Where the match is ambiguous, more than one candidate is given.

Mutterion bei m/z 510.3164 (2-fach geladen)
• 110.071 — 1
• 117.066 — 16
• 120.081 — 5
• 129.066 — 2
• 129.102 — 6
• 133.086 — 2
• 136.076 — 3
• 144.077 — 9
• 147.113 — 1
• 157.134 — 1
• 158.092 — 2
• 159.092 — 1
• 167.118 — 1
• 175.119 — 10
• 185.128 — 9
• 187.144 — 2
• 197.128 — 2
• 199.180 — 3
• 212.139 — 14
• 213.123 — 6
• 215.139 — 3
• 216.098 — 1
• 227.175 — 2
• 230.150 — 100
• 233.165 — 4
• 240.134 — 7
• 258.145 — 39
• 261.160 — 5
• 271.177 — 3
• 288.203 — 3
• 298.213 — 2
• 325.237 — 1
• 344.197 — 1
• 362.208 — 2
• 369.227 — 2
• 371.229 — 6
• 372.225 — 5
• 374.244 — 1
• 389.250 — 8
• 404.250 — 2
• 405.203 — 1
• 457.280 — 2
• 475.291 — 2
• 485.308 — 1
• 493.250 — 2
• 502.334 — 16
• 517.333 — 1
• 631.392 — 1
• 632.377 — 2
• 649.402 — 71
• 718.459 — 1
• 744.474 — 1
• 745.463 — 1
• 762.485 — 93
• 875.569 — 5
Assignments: y1+ +R 175.12 | y2+ +L 288.20 | y3+ +T 389.25 | y4+ +I 502.33 | y5+ +F 649.40 | y6+ +I 762.49 | y7+ +L 875.57 | b2+ +[Carbamidomethyl]-SL 258.15 | b3+ +I 371.23 | y1-NH3+ 158.09 | y2-NH3+ 271.18 | y3-NH3+ 372.23 | y4-NH3+ 485.31 | y5-NH3+ 632.38 | y6-H2O+ 744.47 | y6-NH3+ 745.46 | b2-H2O+ 240.13 | a1+ 117.07 | a2+ 230.15 | int IT-CO 187.14 | int IT-H2O 197.13 | int LI-CO 199.18 | int IT 215.14 | int LI 227.18 | int IF-CO 233.17 | int IF 261.16 | int FIT-H2O 344.20 | int FIT 362.21 | int LIF 374.24 | int IFIT 475.29 | immonium F 120.08
Shortlist:
  [Carbamidomethyl]-SLIFITLR (probable, 85%)
Modifications: carbamidomethylation on the N-terminus | Formula: C48H82N12O12 | Monoisotopic mass: 1018.6175 Da | Mass error: +0.7 ppm | Explained intensity: 85% | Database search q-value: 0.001 | Taxon: Drosophila melanogaster | Order not fixed by the main ion series: none

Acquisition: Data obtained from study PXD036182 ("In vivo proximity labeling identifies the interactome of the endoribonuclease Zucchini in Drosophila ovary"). Sample organism: Drosophila melanogaster. The sample: material: ovary; genotype: transgenic Zucchini-TurboID; treatment: bait: Zucchini-TurboID; extract: streptavidin-enriched biotinylated peptides. The proteins had been digested by trypsin. How were the spectra acquired? On Orbitrap Eclipse, using HCD.